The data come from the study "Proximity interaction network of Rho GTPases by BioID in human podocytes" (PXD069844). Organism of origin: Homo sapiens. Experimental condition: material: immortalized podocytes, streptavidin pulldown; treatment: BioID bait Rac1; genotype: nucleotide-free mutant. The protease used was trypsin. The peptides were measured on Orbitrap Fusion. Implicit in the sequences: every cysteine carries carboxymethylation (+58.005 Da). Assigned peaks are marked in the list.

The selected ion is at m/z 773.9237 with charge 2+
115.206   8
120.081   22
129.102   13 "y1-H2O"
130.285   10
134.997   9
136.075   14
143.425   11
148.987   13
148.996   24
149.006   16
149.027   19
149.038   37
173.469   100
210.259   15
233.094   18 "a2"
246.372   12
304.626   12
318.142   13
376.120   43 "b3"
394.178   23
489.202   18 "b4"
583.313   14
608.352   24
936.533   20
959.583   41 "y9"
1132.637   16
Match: CVDLVVSELATVIK [toss-up, 60%]
Precursor neutral mass: 1545.833 Da